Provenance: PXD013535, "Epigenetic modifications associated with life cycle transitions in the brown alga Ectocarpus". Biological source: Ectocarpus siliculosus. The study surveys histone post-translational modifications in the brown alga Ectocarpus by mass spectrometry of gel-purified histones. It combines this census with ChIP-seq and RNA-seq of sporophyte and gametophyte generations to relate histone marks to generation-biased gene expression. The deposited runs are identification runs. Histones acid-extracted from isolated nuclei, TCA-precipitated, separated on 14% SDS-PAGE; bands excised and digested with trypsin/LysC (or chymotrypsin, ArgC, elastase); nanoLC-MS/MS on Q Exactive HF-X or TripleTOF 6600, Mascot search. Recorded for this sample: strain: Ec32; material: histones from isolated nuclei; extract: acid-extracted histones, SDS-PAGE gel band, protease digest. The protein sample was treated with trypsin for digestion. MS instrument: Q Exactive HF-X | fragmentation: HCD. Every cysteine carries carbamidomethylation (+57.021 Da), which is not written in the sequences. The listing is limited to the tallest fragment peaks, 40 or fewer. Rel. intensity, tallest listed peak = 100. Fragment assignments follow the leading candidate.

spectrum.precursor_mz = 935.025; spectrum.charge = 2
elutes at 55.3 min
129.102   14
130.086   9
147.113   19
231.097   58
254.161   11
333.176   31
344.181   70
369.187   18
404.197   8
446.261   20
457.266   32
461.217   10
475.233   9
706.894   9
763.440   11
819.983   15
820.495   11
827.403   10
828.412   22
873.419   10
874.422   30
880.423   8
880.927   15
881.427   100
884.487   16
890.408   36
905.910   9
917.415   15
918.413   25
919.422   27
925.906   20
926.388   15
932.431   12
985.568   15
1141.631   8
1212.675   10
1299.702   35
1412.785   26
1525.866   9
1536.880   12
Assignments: y1 147.113 | y3 333.176 | y4 446.261 | y8 884.487 | y10 1141.631 | y11 1212.675 | y12 1299.702 | y13 1412.785 | y13++ 706.894 | y14 1525.866 | y14++ 763.440 | y15++ 819.983 | b2 231.097 | b3 344.181 | b4 457.266 | b9 985.568 | b14 1536.880 | y1-H2O 129.102 | y1-NH3 130.086 | int. RP 254.161
Best hit: TEIIISATRPQNVLGEK
P(correct): 99%
Monoisotopic mass: 1868.0367 Da
Cleavages seen: 10 of 16
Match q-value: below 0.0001
Protein's organism: Ectocarpus siliculosus